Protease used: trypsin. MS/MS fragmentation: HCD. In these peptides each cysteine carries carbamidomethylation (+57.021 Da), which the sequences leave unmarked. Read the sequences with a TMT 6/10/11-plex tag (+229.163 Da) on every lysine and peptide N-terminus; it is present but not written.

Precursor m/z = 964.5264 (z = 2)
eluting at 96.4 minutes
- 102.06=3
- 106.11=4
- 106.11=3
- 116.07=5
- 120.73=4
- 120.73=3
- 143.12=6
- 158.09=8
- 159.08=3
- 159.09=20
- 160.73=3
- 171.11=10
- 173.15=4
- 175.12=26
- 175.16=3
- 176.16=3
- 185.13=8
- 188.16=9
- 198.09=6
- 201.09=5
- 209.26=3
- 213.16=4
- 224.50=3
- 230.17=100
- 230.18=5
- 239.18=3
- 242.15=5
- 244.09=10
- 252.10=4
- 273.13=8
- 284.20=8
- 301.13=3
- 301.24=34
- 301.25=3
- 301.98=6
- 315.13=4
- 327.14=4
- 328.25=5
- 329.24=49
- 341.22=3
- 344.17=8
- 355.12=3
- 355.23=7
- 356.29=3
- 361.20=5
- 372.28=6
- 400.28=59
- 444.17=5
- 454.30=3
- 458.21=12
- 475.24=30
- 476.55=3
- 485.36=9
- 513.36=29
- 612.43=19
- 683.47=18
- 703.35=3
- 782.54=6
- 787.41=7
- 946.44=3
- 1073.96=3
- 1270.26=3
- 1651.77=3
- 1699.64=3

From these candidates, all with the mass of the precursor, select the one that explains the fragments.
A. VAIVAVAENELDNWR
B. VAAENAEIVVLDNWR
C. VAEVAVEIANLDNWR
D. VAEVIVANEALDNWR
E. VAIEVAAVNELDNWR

The answer is VAIVAVAENELDNWR, option A. The number of matched b and y ions is 11 for A, 6 for B, 6 for C, 6 for D and 8 for E.

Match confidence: confident, 99%
Ion assignments:
ion	m/z
tag ion	230.17
b2	400.28
b1	329.24
a1	301.24
y3	475.24
b3	513.36
y1	175.12
imm W	159.09
b4	612.43
b5	683.47
y3-NH3	458.21
internal VA	171.11
internal EN	244.09
a3	485.36
internal NW-CO	273.13
internal AIV	284.20
internal AI	185.13
y1-NH3	158.09
y2-NH3	344.17
internal AIVA	355.23
b6	782.54
internal VA-CO	143.12
a2	372.28
internal AENE	444.17
y2	361.20
internal AVA	242.15
internal AE	201.09
internal IV	213.16
internal AEN	315.13
y5	703.35
imm E	102.06
y7	946.44
internal NW	301.13
internal VAVA	341.22